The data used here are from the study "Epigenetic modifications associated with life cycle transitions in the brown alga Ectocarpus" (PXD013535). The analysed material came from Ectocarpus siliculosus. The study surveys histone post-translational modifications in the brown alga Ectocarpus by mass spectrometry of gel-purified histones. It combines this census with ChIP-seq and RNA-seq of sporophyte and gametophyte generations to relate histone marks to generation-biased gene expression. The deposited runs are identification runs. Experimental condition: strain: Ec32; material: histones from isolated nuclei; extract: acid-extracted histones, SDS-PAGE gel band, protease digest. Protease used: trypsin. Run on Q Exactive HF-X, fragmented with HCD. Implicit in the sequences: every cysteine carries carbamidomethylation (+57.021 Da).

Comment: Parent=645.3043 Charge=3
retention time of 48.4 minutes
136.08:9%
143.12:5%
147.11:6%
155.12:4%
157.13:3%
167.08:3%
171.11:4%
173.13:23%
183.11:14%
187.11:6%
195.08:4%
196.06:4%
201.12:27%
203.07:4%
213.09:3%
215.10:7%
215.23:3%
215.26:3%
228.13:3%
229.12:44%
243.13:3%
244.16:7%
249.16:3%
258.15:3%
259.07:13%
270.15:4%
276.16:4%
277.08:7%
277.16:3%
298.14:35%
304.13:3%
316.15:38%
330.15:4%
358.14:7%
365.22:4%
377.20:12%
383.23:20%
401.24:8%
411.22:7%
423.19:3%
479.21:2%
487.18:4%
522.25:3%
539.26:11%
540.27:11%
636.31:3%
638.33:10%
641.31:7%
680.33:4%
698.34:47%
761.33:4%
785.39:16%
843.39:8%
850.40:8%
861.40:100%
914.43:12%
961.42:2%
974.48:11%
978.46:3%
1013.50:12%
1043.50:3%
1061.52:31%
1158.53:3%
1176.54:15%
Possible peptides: {"AVLEMGYEEDHTLNNAK": "60%"}
Measured neutral mass: 1932.891 Da
Peak identities:
* 136.08 = imm Y
* 143.12 = a2
* 147.11 = y1
* 171.11 = b2
* 201.12 = y2-NH3
* 761.33 = y13++
Probably mixed in: LDSIYGTYTEK (2+, m/z 645.32): b2 229.12, y2 276.16, b3 316.15, y3 377.20, y4 540.27, y5 641.31, y6 698.34, y7 861.40, y8 974.48, y9 1061.52, y10 1176.54